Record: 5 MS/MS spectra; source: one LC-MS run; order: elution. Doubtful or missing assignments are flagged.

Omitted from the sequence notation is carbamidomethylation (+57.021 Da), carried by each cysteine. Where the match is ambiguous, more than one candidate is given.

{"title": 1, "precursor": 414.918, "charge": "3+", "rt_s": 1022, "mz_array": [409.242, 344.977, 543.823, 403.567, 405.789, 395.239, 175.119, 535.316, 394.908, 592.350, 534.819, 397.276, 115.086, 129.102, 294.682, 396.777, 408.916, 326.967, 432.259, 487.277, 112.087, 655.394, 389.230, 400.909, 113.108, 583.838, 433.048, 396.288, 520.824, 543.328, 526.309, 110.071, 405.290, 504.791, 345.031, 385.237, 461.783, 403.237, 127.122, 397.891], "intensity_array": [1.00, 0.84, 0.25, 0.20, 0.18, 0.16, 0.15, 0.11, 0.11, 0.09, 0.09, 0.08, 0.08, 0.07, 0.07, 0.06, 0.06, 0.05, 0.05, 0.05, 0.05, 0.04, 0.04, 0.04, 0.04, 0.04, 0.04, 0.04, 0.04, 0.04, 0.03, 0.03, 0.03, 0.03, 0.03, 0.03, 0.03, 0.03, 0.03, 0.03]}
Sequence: RLQKERKER - high
Cleavages seen: 5 of 8
Species: Homo sapiens
Fragment matches: 112.087 [immonium R-17], 175.119 [y1], 294.682 [y4^2], 408.916 [precursor-18^3], 409.242 [precursor-17^3], 432.259 [y3], 461.783 [b7-17^2], 487.277 [y7^2], 526.309 [b8-17^2], 534.819 [b8^2], 535.316 [y8-17^2], 543.823 [y8^2], 655.394 [b5]

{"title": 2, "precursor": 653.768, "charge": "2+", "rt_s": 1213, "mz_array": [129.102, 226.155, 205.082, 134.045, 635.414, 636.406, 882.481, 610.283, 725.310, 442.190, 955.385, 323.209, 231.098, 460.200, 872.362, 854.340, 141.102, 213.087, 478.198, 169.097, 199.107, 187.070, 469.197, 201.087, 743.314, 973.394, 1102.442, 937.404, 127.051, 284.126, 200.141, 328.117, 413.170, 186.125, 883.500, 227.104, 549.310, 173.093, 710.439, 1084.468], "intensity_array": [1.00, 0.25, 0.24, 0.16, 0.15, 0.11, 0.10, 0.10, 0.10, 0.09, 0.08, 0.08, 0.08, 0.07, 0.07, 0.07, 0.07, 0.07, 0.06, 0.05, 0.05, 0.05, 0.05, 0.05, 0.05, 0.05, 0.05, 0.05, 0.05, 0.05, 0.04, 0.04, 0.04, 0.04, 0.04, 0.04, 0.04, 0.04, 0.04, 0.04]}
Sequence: ESKDPADETEAD - very high
Cleavages seen: 6 of 11
Species: Homo sapiens
Fragment matches: 134.045 [y1], 187.070 [y2-18], 205.082 [y2], 442.190 [b4-18], 460.200 [b4], 478.198 [b9-18^2], 610.283 [b6-18], 725.310 [b7-18], 743.314 [b7], 854.340 [b8-18], 872.362 [b8], 955.385 [b9-18], 973.394 [b9], 1102.442 [b10]

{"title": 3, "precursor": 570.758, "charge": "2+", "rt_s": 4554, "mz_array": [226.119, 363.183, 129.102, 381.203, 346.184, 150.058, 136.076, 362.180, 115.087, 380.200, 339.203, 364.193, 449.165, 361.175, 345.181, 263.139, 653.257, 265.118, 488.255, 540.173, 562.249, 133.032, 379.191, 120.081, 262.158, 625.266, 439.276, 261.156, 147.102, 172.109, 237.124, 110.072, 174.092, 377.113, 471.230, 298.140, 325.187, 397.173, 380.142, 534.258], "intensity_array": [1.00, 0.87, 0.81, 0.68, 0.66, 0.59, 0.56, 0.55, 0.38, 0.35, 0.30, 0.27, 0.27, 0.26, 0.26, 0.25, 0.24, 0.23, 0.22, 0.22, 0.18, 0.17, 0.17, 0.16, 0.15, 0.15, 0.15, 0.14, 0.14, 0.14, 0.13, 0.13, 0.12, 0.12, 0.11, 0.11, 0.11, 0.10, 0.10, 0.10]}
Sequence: YTDCIPQLM - high
Cleavages seen: 6 of 8
Species: Homo sapiens
Fragment matches: 136.076 [immonium Y], 150.058 [y1], 237.124 [a2], 263.139 [y2], 265.118 [b2], 339.203 [internal IPQ], 377.113 [internal TDC], 380.142 [b3], 471.230 [y4-17], 488.255 [y4], 540.173 [b4], 562.249 [precursor-17^2], 625.266 [a5], 653.257 [b5]

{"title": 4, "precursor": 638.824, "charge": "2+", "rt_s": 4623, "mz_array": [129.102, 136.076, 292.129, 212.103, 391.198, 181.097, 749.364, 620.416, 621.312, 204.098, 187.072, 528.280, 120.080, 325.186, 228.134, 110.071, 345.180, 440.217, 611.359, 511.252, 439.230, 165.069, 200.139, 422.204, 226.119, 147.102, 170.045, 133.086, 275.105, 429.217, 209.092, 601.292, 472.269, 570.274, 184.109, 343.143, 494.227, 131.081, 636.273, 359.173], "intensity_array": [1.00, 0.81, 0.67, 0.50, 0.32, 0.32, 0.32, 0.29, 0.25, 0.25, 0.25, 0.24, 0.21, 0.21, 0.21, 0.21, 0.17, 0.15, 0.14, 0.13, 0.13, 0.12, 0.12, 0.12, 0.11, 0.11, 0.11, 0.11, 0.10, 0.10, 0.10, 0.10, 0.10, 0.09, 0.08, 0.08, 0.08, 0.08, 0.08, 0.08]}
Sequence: YQVLNMPNLNA - high
Cleavages seen: 4 of 10
Species: Staphylococcus aureus
Fragment matches: 136.076 [immonium Y], 187.072 [y2-17], 204.098 [y2], 275.105 [b2-17], 292.129 [b2], 325.186 [internal PNL], 343.143 [internal NMP], 359.173 [internal LNM], 391.198 [b3], 439.230 [internal PNLN], 511.252 [y5-17], 528.280 [y5], 601.292 [b5-17], 749.364 [b6]

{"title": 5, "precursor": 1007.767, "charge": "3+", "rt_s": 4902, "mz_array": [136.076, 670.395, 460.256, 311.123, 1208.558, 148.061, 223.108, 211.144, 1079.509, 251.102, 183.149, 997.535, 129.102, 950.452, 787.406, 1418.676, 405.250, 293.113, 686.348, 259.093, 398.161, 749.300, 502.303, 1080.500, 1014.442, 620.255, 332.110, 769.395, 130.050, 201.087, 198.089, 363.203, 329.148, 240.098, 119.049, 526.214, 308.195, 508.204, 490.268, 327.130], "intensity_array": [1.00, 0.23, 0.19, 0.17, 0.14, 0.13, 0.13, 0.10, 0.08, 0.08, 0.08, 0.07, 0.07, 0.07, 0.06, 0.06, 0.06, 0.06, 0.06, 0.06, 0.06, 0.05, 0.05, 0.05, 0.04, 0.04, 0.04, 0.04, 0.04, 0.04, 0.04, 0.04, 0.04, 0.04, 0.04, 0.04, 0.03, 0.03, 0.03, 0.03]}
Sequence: no confident match

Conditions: Species: Homo sapiens. The study asks how the H3K27M histone mutation shapes HLA class I peptide presentation in paediatric diffuse midline glioma. Patient-derived H3K27M-mutant cell lines and isogenic lines with the mutant allele knocked out were profiled by immunopeptidomics, basal and after IFN-gamma stimulation. This subset holds the untreated BT245 parental and knockout samples, each as two acetonitrile fraction pools. Cell pellets lysed in CHAPS buffer; HLA-I complexes immunoprecipitated with W6/32 on magnetic protein A beads; acid elution, C18 cleanup, stepwise acetonitrile fractions pooled into three pools; nanoLC C18 90-min gradient, Orbitrap Exploris 480 DDA, HCD. Experimental condition: strain: BT245; material: cells; genotype: H3K27M knockout (mutant H3F3A allele disrupted); health: diffuse midline glioma, H3K27-altered; treatment: untreated; medium: tumour stem medium; extract: HLA class I immunoprecipitation (W6/32). The experiment did not involve protease digestion of the sample. Mass spectrometer: Orbitrap Exploris 480. Fragmentation method: HCD.